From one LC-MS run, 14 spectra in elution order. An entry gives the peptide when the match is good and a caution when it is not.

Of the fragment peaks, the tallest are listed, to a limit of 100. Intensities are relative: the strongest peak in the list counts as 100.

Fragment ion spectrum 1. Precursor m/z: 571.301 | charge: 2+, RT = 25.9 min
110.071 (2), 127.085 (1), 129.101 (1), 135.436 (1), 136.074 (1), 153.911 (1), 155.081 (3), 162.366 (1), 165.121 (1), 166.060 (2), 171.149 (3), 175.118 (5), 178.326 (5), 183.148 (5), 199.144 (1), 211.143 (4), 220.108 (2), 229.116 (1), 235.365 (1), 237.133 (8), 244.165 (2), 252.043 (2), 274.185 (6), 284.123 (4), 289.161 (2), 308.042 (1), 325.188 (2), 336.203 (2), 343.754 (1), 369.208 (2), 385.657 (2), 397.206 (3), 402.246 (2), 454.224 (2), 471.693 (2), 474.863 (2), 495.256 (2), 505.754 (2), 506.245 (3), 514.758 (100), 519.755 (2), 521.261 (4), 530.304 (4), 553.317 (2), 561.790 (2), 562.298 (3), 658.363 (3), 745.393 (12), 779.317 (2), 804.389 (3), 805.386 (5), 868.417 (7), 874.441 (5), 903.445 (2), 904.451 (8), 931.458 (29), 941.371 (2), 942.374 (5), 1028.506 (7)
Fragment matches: 175.118 is y1 +R, 289.161 is y2 +N, 402.246 is y3 +I, 530.304 is y4 +Q, 658.363 is y5 +Q, 745.393 is y6 +S, 874.441 is y7 +E, 931.458 is y8 +G, 1028.506 is y9 +P, 514.758 is y9^2+, 211.143 is b2 +LP, 397.206 is b4 +GE, 505.754 is y9-H2O^2+, 506.245 is y9-NH3^2+, 183.148 is a2, 562.298 is precursor-H2O^2+, 127.085 is int PG-CO, 155.081 is int PG, 284.123 is int PGE
Proposed peptide: LPGESQQINR
Probability correct: 99%

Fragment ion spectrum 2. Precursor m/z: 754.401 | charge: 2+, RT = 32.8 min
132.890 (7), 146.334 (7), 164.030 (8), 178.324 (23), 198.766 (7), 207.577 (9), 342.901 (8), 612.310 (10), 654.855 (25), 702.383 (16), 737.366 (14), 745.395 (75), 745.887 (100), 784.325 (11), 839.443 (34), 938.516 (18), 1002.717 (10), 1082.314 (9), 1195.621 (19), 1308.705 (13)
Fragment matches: 702.383 is y6, 839.443 is y7 +H, 938.516 is y8 +V, 1195.621 is y10 +QE, 1308.705 is y11 +L, 654.855 is y11^2+, 745.395 is precursor-H2O^2+, 745.887 is precursor-NH3^2+
Proposed peptide: QALQEVHQQLASR
Probability correct: 90%

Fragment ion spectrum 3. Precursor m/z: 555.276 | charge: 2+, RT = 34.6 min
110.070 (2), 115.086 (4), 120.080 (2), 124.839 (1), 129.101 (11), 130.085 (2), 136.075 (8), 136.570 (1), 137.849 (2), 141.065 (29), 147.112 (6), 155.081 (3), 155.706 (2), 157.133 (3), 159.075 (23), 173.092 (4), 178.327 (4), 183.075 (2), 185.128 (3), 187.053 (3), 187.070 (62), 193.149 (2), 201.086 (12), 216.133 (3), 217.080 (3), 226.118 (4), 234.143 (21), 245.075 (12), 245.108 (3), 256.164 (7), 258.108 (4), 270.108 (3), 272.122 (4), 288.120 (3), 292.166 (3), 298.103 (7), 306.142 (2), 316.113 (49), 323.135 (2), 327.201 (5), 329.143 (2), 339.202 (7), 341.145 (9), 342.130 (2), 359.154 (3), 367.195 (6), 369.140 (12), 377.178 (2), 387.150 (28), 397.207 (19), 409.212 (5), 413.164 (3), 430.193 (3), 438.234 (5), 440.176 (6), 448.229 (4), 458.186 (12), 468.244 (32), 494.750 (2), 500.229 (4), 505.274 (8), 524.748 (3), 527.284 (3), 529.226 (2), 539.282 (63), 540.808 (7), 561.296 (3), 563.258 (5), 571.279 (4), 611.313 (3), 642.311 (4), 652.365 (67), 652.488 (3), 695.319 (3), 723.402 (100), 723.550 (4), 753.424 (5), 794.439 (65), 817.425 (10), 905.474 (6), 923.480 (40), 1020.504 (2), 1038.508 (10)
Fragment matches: 147.112 is y1 +K, 234.143 is y2 +S, 397.207 is y3 +Y, 468.244 is y4 +A, 539.282 is y5 +A, 652.365 is y6 +L, 723.402 is y7 +A, 794.439 is y8 +A, 923.480 is y9 +E, 1038.508 is y10 +D, 187.070 is b2 +AD, 316.113 is b3 +E, 387.150 is b4 +A, 458.186 is b5 +A, 642.311 is b7 +LA, 129.101 is y1-H2O, 130.085 is y1-NH3, 216.133 is y2-H2O, 905.474 is y9-H2O, 1020.504 is y10-H2O, 298.103 is b3-H2O, 369.140 is b4-H2O, 440.176 is b5-H2O, 159.075 is a2, 288.120 is a3, 359.154 is a4, 430.193 is a5, 157.133 is int AL-CO, 173.092 is int EA-CO, 183.075 is int EA-H2O, 185.128 is int AL, 201.086 is int EA, 217.080 is int DE-CO, 245.075 is int DE, 256.164 is int AAL, 272.122 is int EAA, 306.142 is int AAY, 327.201 is int AALA, 136.075 is Y immonium
Proposed peptide: ADEAALAAYSK
Probability correct: 99%

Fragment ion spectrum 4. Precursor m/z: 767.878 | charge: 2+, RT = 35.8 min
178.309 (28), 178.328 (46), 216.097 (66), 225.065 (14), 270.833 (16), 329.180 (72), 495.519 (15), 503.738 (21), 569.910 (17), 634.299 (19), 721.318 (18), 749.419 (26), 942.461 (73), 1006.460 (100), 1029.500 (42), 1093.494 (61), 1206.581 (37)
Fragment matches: 634.299 is y5, 721.318 is y6 +S, 1006.460 is y9 +PST, 503.738 is y9^2+, 1093.494 is y10 +S, 1206.581 is y11 +L, 216.097 is b2 +SQ, 329.180 is b3 +L, 942.461 is y9-CH4SO, 1029.500 is y10-CH4SO
Proposed peptide: SQLLSPSTSPSQM(+15.99)R
Probability correct: 90%

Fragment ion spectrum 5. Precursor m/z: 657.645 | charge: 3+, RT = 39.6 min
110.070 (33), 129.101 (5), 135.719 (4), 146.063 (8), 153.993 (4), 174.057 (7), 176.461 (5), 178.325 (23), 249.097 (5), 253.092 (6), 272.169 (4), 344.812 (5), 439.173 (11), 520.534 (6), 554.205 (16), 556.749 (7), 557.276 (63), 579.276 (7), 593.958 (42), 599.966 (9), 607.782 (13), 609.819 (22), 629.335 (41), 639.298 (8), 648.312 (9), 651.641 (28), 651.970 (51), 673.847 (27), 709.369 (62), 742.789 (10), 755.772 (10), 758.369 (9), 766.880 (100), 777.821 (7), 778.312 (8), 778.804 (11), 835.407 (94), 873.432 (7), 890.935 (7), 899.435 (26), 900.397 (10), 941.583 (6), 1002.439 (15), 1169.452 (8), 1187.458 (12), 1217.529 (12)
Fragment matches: 272.169 is y2 +PR, 609.819 is y12^2+, 673.847 is y13^2+ +Q, 709.369 is y14^2+ +A, 766.880 is y15^2+ +D, 835.407 is y16^2+ +H, 557.276 is y16^3+, 899.435 is y17^2+ +Q, 174.057 is b1 +(+42.01)-M, 439.173 is b3 +QH, 554.205 is b4 +D, 873.432 is y8-NH3, 758.369 is y15-NH3^2+, 890.935 is y17-NH3^2+, 146.063 is a1, 651.641 is precursor-H2O^3+, 651.970 is precursor-NH3^3+, 253.092 is int HD, 110.070 is H immonium
Proposed peptide: (+42.01)-MQHDAQGSAIGSNGFRPR
Probability correct: 90%

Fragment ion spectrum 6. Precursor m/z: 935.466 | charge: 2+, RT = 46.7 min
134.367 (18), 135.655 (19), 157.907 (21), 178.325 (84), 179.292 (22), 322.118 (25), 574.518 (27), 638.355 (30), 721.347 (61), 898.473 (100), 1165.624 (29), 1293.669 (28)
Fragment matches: 898.473 is b9, 1165.624 is b12 +PAV, 1293.669 is b13 +Q, 638.355 is b13-H2O^2+
Proposed peptide: RVAENGSALPAVQEEAASA
Probability correct: 60%

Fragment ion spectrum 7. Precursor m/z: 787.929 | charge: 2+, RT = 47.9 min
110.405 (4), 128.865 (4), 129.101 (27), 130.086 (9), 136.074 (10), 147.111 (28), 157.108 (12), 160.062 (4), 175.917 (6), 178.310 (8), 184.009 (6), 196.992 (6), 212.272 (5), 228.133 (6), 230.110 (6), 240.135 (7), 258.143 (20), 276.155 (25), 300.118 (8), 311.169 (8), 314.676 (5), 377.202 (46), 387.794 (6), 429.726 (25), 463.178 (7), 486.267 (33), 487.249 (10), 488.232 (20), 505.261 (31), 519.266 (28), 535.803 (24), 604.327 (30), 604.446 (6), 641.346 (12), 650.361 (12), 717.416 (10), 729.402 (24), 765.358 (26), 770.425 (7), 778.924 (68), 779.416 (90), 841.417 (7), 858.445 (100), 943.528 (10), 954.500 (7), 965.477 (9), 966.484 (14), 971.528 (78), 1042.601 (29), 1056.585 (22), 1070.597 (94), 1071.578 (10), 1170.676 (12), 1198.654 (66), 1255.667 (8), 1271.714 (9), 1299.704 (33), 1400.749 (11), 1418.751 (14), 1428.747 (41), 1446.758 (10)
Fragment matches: 147.111 is y1 +K, 276.155 is y2 +E, 377.202 is y3 +T, 505.261 is y4 +Q, 604.327 is y5 +V, 717.416 is y6 +I, 1056.585 is y9 +PIE, 1418.751 is y12 +QYA, 519.266 is b4, 729.402 is b6 +PI, 858.445 is b7 +E, 429.726 is b7^2+, 971.528 is b8 +I, 486.267 is b8^2+, 1070.597 is b9 +V, 535.803 is b9^2+, 1198.654 is b10 +Q, 1299.704 is b11 +T, 650.361 is b11^2+, 1428.747 is b12 +E, 129.101 is y1-H2O, 130.086 is y1-NH3, 258.143 is y2-H2O, 487.249 is y4-H2O, 488.232 is y4-NH3, 1400.749 is y12-H2O, 841.417 is b7-NH3, 954.500 is b8-NH3, 641.346 is b11-H2O^2+, 943.528 is a8, 1042.601 is a9, 1271.714 is a11, 778.924 is precursor-H2O^2+, 779.416 is precursor-NH3^2+, 228.133 is int VQ, 136.074 is Y immonium
Proposed peptide: RQYAPIEIVQTEK
Probability correct: 99%

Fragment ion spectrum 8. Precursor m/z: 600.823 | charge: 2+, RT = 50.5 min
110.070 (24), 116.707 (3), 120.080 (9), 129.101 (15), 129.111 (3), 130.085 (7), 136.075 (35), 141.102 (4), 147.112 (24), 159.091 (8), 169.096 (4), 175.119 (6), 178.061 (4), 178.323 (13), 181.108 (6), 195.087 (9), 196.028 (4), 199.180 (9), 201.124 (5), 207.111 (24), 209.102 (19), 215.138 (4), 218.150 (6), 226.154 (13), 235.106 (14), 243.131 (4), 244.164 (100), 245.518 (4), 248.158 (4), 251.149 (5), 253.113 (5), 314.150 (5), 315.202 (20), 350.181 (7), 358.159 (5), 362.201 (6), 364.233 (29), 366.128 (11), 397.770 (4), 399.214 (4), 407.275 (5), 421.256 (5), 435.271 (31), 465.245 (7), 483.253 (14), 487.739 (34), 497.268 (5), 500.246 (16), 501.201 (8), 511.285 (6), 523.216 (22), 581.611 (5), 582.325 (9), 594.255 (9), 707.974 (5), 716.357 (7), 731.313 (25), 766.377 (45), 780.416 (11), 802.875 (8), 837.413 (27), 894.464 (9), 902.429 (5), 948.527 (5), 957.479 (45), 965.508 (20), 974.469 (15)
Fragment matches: 147.112 is y1 +K, 244.164 is y2 +P, 766.377 is y6, 837.413 is y7 +A, 974.469 is y8 +H, 487.739 is y8^2+, 364.233 is b3 +LLH, 435.271 is b4 +A, 957.479 is b8, 129.101 is y1-H2O, 130.085 is y1-NH3, 226.154 is y2-H2O, 199.180 is a2, 407.275 is a4, 141.102 is int AP-CO, 169.096 is int AP, 181.108 is int HA-CO, 209.102 is int HA, 251.149 is int LH, 523.216 is int PFYD, 110.070 is H immonium, 120.080 is F immonium, 136.075 is Y immonium
Proposed peptide: LLHAPFYDPK
Probability correct: 99%

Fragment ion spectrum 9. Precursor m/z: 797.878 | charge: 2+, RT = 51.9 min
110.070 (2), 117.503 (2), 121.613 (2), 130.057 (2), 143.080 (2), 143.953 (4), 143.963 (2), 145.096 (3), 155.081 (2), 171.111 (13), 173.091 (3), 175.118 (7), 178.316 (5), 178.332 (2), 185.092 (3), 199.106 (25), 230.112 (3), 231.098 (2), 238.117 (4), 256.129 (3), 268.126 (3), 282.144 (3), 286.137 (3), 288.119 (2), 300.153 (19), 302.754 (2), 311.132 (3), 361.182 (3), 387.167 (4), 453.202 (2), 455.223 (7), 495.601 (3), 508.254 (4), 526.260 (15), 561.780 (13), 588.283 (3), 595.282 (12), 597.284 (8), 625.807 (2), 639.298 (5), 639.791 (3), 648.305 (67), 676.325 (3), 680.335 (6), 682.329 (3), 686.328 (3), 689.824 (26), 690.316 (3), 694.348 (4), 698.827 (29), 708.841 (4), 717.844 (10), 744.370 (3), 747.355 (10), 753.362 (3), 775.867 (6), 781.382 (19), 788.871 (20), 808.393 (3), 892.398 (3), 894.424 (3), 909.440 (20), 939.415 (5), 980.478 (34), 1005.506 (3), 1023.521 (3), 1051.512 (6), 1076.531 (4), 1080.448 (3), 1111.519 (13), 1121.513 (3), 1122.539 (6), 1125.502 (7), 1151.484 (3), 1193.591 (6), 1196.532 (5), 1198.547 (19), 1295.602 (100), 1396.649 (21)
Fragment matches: 175.118 is y1 +R, 361.182 is y3 +AD, 508.254 is y4 +F, 595.282 is y5 +S, 694.348 is y6 +V, 781.382 is y7 +S, 909.440 is y8 +Q, 455.223 is y8^2+, 980.478 is y9 +A, 1111.519 is y10 +M, 1198.547 is y11 +S, 1295.602 is y12 +P, 648.305 is y12^2+, 1396.649 is y13 +T, 698.827 is y13^2+, 747.355 is y14^2+ +P, 199.106 is b2 +TP, 300.153 is b3 +T, 639.298 is y12-H2O^2+, 639.791 is y12-NH3^2+, 689.824 is y13-H2O^2+, 690.316 is y13-NH3^2+, 282.144 is b3-H2O, 171.111 is a2, 788.871 is precursor-H2O^2+, 185.092 is int PS, 268.126 is int TPS-H2O, 286.137 is int TPS, 387.167 is int PSMA
Proposed peptide: TPTPSMAQSVSFADR
Probability correct: 99%

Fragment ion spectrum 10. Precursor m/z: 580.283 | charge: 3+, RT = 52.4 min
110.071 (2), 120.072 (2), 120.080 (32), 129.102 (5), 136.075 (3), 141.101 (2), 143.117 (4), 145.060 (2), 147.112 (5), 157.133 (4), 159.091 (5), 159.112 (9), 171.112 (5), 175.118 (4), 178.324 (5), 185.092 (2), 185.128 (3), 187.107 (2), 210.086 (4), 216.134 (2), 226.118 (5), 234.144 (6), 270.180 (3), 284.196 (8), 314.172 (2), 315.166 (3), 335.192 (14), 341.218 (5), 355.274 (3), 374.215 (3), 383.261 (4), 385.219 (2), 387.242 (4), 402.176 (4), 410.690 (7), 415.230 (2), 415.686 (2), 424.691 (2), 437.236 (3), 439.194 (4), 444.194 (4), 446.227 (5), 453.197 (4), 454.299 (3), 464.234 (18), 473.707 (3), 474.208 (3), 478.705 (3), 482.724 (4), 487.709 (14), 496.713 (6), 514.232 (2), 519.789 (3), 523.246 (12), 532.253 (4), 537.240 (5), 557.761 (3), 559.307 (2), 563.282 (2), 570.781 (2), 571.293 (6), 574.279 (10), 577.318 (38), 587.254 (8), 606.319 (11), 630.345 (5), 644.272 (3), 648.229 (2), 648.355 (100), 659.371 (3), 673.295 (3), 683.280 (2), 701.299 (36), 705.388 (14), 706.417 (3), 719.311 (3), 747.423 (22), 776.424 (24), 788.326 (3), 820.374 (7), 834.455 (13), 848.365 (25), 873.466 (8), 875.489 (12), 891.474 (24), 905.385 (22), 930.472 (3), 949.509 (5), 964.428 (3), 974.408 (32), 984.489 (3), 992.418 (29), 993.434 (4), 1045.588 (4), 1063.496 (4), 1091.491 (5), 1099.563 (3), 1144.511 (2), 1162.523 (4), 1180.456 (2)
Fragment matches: 147.112 is y1 +K, 234.144 is y2 +S, 335.192 is y3 +T, 464.234 is y4 +E, 577.318 is y5 +L, 648.355 is y6 +A, 747.423 is y7 +V, 374.215 is y7^2+, 834.455 is y8 +S, 891.474 is y9 +G, 587.254 is b4, 644.272 is b5 +G, 701.299 is b6 +G, 848.365 is b7 +F, 424.691 is b7^2+, 905.385 is b8 +G, 453.197 is b8^2+, 992.418 is b9 +S, 496.713 is b9^2+, 1091.491 is b10 +V, 1162.523 is b11 +A, 129.102 is y1-H2O, 216.134 is y2-H2O, 446.227 is y4-H2O, 559.307 is y5-H2O, 630.345 is y6-H2O, 873.466 is y9-H2O, 437.236 is y9-H2O^2+, 444.194 is b8-H2O^2+, 974.408 is b9-H2O, 487.709 is b9-H2O^2+, 537.240 is b10-H2O^2+, 1144.511 is b11-H2O, 820.374 is a7, 964.428 is a9, 1063.496 is a10, 574.279 is precursor-H2O^3+, 143.117 is int VA-CO, 145.060 is int GS, 157.133 is int AL-CO, 159.112 is int SV-CO, 171.112 is int VA, 185.128 is int AL, 187.107 is int SV, 284.196 is int VAL, 314.172 is int ALE, 315.166 is int GSVA, 120.080 is F immonium, 159.091 is W immonium
Proposed peptide: WRDEGGFGSVALETSK
Probability correct: 90%
Competing matches: RWDEGGFGSVALETSK, probability 5%

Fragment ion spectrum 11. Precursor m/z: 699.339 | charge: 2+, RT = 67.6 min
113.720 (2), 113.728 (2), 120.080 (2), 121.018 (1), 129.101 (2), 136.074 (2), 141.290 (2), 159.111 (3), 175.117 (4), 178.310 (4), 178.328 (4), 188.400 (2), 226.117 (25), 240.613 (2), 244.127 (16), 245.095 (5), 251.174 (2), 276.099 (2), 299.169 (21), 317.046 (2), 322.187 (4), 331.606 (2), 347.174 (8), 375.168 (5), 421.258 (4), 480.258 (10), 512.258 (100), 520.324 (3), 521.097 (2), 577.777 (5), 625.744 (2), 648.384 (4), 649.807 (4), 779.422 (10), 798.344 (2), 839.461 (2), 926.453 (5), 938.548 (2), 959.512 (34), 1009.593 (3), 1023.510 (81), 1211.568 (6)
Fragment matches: 175.117 is y1 +R, 322.187 is y2 +F, 421.258 is y3 +V, 520.324 is y4 +V, 648.384 is y5 +Q, 779.422 is y6 +M, 926.453 is y7 +M(+15.99), 1023.510 is y8 +P, 512.258 is y8^2+, 577.777 is y9^2+ +M, 1211.568 is y10 +G, 649.807 is y11^2+ +S, 244.127 is b3 +VSG, 375.168 is b4 +M, 959.512 is y8-CH4SO, 480.258 is y8-CH4SO^2+, 226.117 is b3-H2O, 159.111 is a2, 347.174 is a4, 245.095 is int PM(+15.99), 276.099 is int SGM, 120.080 is F immonium
Proposed peptide: VSGMPM(+15.99)MQVVFR
Probability correct: 98%

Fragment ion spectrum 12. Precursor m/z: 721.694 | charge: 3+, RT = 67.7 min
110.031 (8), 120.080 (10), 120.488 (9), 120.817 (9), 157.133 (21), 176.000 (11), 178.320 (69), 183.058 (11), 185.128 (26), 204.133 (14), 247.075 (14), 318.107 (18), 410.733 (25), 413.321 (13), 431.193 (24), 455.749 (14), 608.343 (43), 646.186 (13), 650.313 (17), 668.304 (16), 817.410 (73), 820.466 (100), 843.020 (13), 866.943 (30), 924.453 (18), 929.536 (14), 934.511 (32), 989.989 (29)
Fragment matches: 820.466 is y8, 410.733 is y8^2+, 934.511 is y9 +N, 608.343 is y12^2+ +PAL, 817.410 is y16^2+, 866.943 is y17^2+ +V, 924.453 is y18^2+ +D, 989.989 is y19^2+ +M, 185.128 is b2 +LA, 431.193 is b4 +MD, 157.133 is a2, 247.075 is int MD
Proposed peptide: LAMDVTSDDPALNPPHTLGAK
Probability correct: 90%

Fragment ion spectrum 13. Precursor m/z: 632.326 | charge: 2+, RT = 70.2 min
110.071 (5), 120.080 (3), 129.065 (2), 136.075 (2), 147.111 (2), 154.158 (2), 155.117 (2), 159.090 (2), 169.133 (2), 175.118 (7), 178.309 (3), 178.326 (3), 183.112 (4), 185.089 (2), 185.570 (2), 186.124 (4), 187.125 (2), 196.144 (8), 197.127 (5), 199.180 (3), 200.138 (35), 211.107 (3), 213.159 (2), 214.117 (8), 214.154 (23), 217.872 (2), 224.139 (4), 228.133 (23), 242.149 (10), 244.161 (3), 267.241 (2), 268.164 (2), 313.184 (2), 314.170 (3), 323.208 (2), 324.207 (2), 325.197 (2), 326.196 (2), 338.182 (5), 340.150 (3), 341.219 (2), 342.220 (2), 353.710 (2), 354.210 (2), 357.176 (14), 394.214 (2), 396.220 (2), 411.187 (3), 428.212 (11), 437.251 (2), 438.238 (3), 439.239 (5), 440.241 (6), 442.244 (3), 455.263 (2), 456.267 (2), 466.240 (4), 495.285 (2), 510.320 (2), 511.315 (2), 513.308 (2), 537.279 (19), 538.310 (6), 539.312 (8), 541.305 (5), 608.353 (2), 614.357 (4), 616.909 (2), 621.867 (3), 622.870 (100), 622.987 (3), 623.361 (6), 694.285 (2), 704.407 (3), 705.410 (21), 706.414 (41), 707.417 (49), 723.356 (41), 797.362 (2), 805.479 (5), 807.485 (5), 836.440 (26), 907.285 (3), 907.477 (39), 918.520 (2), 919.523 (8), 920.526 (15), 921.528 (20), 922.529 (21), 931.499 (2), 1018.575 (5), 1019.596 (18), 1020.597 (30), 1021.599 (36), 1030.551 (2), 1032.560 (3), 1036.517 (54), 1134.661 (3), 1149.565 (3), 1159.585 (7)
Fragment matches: 175.118 is y1 +R, 338.182 is y2 +Y, 466.240 is y3 +Q, 537.279 is y4 +A, 723.356 is y5 +W, 836.440 is y6 +L, 907.477 is y7 +A, 1036.517 is y8 +E, 228.133 is b2 +NL, 357.176 is b3 +E, 428.212 is b4 +A, 211.107 is b2-NH3, 340.150 is b3-NH3, 411.187 is b4-NH3, 200.138 is a2, 314.170 is int LEA, 442.244 is int ALWA, 136.075 is Y immonium, 159.090 is W immonium
Proposed peptide: NLEALWAQYR
Probability correct: 99%

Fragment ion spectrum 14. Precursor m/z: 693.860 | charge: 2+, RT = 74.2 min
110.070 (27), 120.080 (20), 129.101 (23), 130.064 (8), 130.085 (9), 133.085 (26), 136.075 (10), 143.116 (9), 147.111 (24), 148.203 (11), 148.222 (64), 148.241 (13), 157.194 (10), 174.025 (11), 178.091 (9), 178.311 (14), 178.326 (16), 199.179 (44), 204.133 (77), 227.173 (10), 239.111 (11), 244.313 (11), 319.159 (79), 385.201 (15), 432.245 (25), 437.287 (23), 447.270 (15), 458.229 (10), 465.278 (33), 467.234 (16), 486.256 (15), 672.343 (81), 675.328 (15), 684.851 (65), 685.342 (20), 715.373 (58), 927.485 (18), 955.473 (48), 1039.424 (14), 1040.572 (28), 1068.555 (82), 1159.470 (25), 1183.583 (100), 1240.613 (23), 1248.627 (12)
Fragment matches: 147.111 is y1 +K, 204.133 is y2 +G, 319.159 is y3 +D, 432.245 is y4 +L, 715.373 is y6 +PW, 672.343 is b5, 385.201 is b6^2+ +P, 955.473 is b7 +W, 1068.555 is b8 +L, 1183.583 is b9 +D, 1240.613 is b10 +G, 129.101 is y1-H2O, 130.085 is y1-NH3, 684.851 is precursor-H2O^2+, 685.342 is precursor-NH3^2+
Proposed peptide: RSELWPWLDGK
Probability correct: 99%

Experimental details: The study's record names Yarrowia lipolytica and Rhodotorula toruloides. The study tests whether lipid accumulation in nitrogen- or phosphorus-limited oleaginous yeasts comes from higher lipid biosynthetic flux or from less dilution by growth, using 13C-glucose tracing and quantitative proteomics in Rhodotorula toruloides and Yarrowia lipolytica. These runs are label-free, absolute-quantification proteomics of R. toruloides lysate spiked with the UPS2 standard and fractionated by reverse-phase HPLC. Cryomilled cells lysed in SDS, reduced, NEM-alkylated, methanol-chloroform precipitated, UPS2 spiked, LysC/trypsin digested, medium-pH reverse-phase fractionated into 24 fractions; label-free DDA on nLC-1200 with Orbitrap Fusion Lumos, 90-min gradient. Recorded for this sample: strain: IFO0880; material: cells; method: label-free data-dependent acquisition, Orbitrap Fusion Lumos. Digest: trypsin. The peptide ions were fragmented by HCD.